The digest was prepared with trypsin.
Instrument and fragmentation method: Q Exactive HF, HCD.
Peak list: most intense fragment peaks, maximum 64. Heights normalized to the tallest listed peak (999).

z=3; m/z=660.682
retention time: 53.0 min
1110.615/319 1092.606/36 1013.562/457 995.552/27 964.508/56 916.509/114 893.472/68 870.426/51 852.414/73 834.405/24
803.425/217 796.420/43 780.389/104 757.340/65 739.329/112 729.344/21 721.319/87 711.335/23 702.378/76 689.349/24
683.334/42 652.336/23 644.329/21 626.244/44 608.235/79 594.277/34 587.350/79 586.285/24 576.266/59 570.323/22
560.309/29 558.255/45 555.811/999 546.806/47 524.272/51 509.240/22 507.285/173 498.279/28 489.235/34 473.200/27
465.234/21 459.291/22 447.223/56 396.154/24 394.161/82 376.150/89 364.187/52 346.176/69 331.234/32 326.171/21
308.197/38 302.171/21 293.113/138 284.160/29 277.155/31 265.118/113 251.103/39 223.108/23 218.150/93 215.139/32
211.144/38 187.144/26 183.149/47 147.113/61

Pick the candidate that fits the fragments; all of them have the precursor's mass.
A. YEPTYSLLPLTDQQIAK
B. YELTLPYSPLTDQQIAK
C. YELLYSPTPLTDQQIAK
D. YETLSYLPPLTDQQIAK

Answer: D

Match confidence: high
Annotation:
m/z 147.11: y1
m/z 183.15: int. LP-CO
m/z 187.14: int. TL-CO
m/z 211.14: int. LP
m/z 215.14: int. TL
m/z 218.15: y2
m/z 223.11: int. SY-CO
m/z 251.10: int. SY
m/z 265.12: a2
m/z 277.16: int. YL
m/z 284.16: int. TLS-H2O
m/z 293.11: b2
m/z 302.17: int. TLS
m/z 308.20: int. LPP
m/z 331.23: y3
m/z 346.18: int. LSY-H2O
m/z 364.19: int. LSY
m/z 376.15: b3-H2O
m/z 394.16: b3
m/z 459.29: y4
m/z 465.23: int. TLSY
m/z 473.20: int. TDQQ
m/z 489.24: b4-H2O
m/z 498.28: y9-H2O(2+)
m/z 507.29: y9(2+)
m/z 524.27: int. PPLTD
m/z 546.81: y10-H2O(2+)
m/z 555.81: y10(2+)
m/z 570.32: y5-NH3
m/z 576.27: b5-H2O
m/z 587.35: y5
m/z 594.28: b5
m/z 683.33: int. PLTDQQ
m/z 702.38: y6
m/z 729.34: a6
m/z 739.33: b6-H2O
m/z 757.34: b6
m/z 803.43: y7
m/z 852.41: b7-H2O
m/z 870.43: b7
m/z 916.51: y8
m/z 995.55: y9-H2O
m/z 1013.56: y9
m/z 1092.61: y10-H2O
m/z 1110.62: y10